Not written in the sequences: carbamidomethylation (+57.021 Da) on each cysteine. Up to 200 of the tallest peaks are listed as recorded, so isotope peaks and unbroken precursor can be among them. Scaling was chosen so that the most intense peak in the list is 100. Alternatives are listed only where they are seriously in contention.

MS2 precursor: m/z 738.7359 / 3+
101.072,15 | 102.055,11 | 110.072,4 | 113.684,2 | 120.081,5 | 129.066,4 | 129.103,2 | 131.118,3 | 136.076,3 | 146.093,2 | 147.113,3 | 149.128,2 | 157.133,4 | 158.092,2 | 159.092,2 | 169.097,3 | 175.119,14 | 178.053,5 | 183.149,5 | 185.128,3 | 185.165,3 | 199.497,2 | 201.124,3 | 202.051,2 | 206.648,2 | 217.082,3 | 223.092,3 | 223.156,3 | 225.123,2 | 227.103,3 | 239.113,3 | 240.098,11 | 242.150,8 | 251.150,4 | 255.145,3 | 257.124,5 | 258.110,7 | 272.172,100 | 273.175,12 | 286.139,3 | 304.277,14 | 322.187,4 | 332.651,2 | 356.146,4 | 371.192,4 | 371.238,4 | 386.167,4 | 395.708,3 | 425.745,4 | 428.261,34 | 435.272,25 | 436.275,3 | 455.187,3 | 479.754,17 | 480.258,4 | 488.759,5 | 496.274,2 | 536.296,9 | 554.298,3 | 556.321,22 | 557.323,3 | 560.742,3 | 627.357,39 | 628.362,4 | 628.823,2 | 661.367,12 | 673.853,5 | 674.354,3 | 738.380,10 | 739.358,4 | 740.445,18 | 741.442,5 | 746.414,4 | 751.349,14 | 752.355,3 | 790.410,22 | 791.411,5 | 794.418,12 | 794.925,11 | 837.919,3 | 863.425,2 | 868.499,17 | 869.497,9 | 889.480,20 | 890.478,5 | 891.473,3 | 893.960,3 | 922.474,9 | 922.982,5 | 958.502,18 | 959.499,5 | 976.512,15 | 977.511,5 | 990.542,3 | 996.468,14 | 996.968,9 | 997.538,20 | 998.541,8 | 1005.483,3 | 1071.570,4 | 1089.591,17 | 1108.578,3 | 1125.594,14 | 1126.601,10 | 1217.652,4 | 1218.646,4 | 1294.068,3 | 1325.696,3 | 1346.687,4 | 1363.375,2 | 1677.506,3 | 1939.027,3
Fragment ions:
175.119	y1 +R
272.172	y2 +P
371.238	y3 +V
428.261	y4 +G
556.321	y5 +Q
627.357	y6 +A
740.445	y7 +L
868.499	y8 +Q
997.538	y9 +E
1125.594	y10 +Q
251.150	b2 +HL
322.187	b3 +A
435.272	b4 +L
661.367	b6 +PE
790.410	b7 +E
395.708	b7^2
889.480	b8 +V
976.512	b9 +S
488.759	b9^2
1089.591	b10 +L
1217.652	b11 +Q
1346.687	b12 +E
673.853	b12^2
794.418	b14^2 +QL
893.960	b16^2 +AQ
922.474	b17^2 +G
158.092	y1-NH3
255.145	y2-NH3
1108.578	y10-NH3
554.298	y10-H2O^2
958.502	b9-H2O
479.754	b9-H2O^2
1071.570	b10-H2O
536.296	b10-H2O^2
223.156	a2
157.133	internal LA-CO
185.128	internal LA
201.124	internal SL
227.103	internal PE
240.098	internal QE-H2O
242.150	internal LQ
257.124	internal AQG
258.110	internal QE
356.146	internal PEE
371.192	internal LQE
386.167	internal QEQ
101.072	imm Q
102.055	imm E
110.072	imm H
273.175	y2 M+1
436.275	b4 M+1
480.258	b9-H2O^2 M+1
557.323	y5 M+1
628.362	y6 M+1
674.354	b12^2 M+1
741.442	y7 M+1
791.411	b7 M+1
794.925	b14^2 M+1
869.497	y8 M+1
890.478	b8 M+1
922.982	b17^2 M+1
959.499	b9-H2O M+1
977.511	b9 M+1
998.541	y9 M+1
1126.601	y10 M+1
1218.646	b11 M+1
Ranked matches:
#1 HLALPEEVSLQEQLAQGVPR | 99%
Modified residues: none; Elemental formula: C97H160N28O31; Calculated mass: 2213.1804 Da; Mass error: +2.5 ppm; Explained intensity: 80%; Bond coverage: 17 of 19; Observed mass: 2213.186 Da; Order taken from the database: H1-L2, P5-E6

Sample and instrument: The sample analysed here came from Homo sapiens. Experimental condition: strain: U2OS; material: cells; method: Q Exactive HF; fraction: F4. Method used for fragmentation: HCD.